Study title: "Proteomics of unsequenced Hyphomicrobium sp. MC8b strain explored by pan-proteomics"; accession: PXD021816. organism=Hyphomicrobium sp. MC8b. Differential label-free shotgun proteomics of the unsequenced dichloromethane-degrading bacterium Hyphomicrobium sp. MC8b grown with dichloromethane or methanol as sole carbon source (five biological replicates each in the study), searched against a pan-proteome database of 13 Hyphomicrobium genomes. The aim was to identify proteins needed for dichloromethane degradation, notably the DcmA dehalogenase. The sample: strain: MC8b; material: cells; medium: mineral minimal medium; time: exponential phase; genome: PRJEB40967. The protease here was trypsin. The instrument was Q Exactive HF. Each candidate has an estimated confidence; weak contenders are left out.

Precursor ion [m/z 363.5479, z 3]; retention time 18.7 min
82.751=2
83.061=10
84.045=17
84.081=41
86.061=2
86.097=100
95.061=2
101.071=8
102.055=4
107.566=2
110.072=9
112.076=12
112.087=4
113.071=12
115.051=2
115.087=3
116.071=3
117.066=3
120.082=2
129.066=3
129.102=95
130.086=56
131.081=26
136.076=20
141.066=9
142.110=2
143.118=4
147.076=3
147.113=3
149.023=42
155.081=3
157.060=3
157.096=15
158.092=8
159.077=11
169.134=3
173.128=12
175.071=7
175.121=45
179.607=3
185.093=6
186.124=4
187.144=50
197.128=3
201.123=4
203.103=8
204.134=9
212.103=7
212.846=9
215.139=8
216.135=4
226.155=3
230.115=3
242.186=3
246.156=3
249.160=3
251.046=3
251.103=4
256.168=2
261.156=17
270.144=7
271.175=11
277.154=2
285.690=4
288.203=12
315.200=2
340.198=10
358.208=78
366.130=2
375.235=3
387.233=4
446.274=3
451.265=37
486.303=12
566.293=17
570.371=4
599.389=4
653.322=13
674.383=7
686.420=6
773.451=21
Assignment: TTISSLKPGGK (prob. 99%)
Modified residues: none | Molecular formula: C47H85N13O16 | Precursor error: -1.7 ppm | Bonds covered: 9 of 10 | Measured neutral mass: 1087.622 Da
Fragment matches:
immonium L/I 86.097
y1-H2O 129.102
y4 358.208
y1-NH3 130.086
immonium K-NH3 84.081
y3 2+ 131.081
y8 773.451
y3 261.156
y5 486.303
y4-H2O 340.198
y2 204.134
b2 203.103
int. PGG 212.103
b2-H2O 185.093
y7 686.420
y8 2+ 387.233
y2-H2O 186.124
y6 599.389
y1 147.113
y4 2+ 179.607